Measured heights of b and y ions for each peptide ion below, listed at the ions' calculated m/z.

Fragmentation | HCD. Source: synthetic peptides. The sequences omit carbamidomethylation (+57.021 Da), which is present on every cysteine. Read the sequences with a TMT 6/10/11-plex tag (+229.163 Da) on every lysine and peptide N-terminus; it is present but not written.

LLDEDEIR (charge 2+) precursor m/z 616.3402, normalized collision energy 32
175.119 39 y1
288.203 100 y2
343.254 22 b1
417.246 48 y3
456.338 12 b2
532.273 11 y4
571.365 50 b3
661.315 42 y5
700.408 14 b4
776.342 8 y6
815.435 65 b5
889.426 19 y7
944.477 78 b6
1057.562 13 b7

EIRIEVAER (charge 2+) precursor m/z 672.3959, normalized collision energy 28
175.119 100 y1
304.162 3 y2
359.213 28 b1
375.199 4 y3
435.766 12 b5 2+
436.751 3 y7 2+
472.297 9 b2
474.267 26 y4
485.300 2 b6 2+
493.293 72 y8 2+
520.819 5 b7 2+
585.340 15 b8 2+
603.310 7 y5
628.398 9 b3
716.394 14 y6
870.525 15 b5
969.593 6 b6
985.579 9 y8
1040.630 7 b7
1169.673 51 b8

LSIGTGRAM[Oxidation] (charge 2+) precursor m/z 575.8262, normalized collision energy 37
166.053 41 y1
237.090 28 y2
343.254 76 b1
430.286 92 b2
457.785 100 b7 2+
493.303 26 b8 2+
543.370 58 b3
600.392 62 b4
608.282 18 y6
701.440 54 b5
721.366 11 y7
758.461 51 b6
808.398 34 y8
985.599 6 b8

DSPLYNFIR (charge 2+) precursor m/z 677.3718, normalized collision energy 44
175.119 100 y1
288.203 11 y2
345.197 70 b1
432.229 50 b2
435.271 8 y3
529.282 8 b3
549.314 5 y4
642.366 59 b4
712.378 5 y5
805.429 18 b5
825.462 2 y6
919.472 20 b6
922.515 8 y7
1009.547 25 y8
1066.541 3 b7

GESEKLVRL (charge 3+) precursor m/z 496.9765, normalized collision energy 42
132.102 3 y1
287.192 6 b1
288.203 8 y2
387.271 9 y3
416.234 19 b2
429.310 6 y5 2+
493.832 2 y6 2+
495.287 100 b5 2+
500.355 5 y4
503.266 15 b3
537.348 12 y7 2+
551.829 54 b6 2+
601.363 33 b7 2+
601.869 23 y8 2+
632.309 18 b4
989.567 2 b5

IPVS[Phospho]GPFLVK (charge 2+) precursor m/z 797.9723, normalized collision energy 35
343.254 100 b1
376.276 23 y1
440.307 2 b2
475.344 9 y2
539.375 3 b3
588.428 5 y3
626.849 3 y9 2+
735.497 1 y4
832.549 5 y5
889.571 10 y6
1252.690 5 y9

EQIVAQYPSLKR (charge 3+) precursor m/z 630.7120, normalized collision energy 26
175.119 62 y1
323.234 6 y3 2+
359.213 64 b1
415.276 59 y5 2+
487.271 38 b2
496.808 30 y6 2+
596.356 43 y8 2+
600.355 68 b3
645.890 50 y9 2+
699.424 68 b4
702.432 45 y10 2+
766.462 100 y11 2+
770.461 39 b5
829.546 61 y5
858.508 63 b11 2+
898.520 68 b6
992.609 13 y6
1061.583 28 b7
1120.668 8 y7

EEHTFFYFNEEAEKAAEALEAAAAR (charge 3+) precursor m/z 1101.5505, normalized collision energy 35
175.119 80 y1
317.193 20 y3
359.213 66 b1
388.230 20 y4
437.219 18 b5 2+
459.267 68 y5
488.255 100 b2
510.753 32 b6 2+
625.314 73 b3
700.907 45 y12 2+
701.394 42 y7
726.362 54 b4
765.428 36 y13 2+
772.431 65 y8
787.362 18 b10 2+
800.946 58 y14 2+
865.468 34 y15 2+
873.430 51 b5
901.474 36 y9
972.511 56 y10
987.010 37 y17 2+
1020.499 59 b6
1043.548 63 y11
1060.545 45 y18 2+
1130.552 43 b14 2+
1142.076 21 y19 2+
1166.070 32 b15 2+
1183.562 47 b7
1201.589 21 b16 2+
1215.611 62 y20 2+
1266.110 24 b17 2+
1289.145 32 y21 2+
1301.629 20 b18 2+
1339.669 46 y22 2+
1408.198 29 y23 2+
1472.719 21 y24 2+
1564.766 30 b24 2+

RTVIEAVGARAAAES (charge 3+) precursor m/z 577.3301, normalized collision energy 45
106.050 39 y1
193.639 13 b1 2+
244.163 29 b2 2+
293.697 29 b3 2+
350.239 18 b4 2+
386.271 14 b1
414.761 100 b5 2+
450.279 45 b6 2+
487.319 6 b2
499.813 28 b7 2+
528.324 57 b8 2+
563.843 23 b9 2+
586.387 15 b3
641.893 11 b10 2+
675.342 7 y7
677.412 7 b11 2+
712.930 10 b12 2+
732.363 79 y8
748.449 8 b13 2+
828.514 31 b5
831.432 27 y9
899.551 21 b6
902.469 35 y10
998.620 5 b7
1031.512 22 y11
1055.641 7 b8
1144.596 8 y12

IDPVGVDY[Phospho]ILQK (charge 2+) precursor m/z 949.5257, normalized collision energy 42
343.254 27 b1
376.276 43 y1
458.281 100 b2
504.334 20 y2
555.334 8 b3
617.418 17 y3
654.402 10 b4
711.424 9 b5
730.502 4 y4
810.492 5 b6
925.519 11 b7
973.532 4 y5
1088.559 4 y6
1168.549 4 b8
1244.649 4 y8
1440.770 3 y10

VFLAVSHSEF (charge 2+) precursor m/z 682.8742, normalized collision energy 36
166.086 3 y1
329.239 19 b1
476.307 25 b2
492.297 12 b7 2+
519.220 8 y4
535.813 20 b8 2+
589.391 47 b3
600.335 8 b9 2+
606.252 4 y5
660.428 100 b4
705.320 1 y6
759.497 63 b5
846.529 75 b6

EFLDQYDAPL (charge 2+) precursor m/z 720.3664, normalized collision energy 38
229.155 100 y2
300.192 4 y3
359.213 13 b1
506.281 22 b2
619.365 20 b3
734.392 43 b4
862.451 22 b5
1025.514 4 b6
1140.541 33 b7
1211.578 5 b8

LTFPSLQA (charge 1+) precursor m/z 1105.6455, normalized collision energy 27
218.114 2 y2
331.198 1 y3
343.254 19 b1
444.302 31 b2
515.282 31 y5
591.370 100 b3
662.351 12 y6
688.423 5 b4
763.398 6 y7
775.455 17 b5
888.539 36 b6
1016.598 40 b7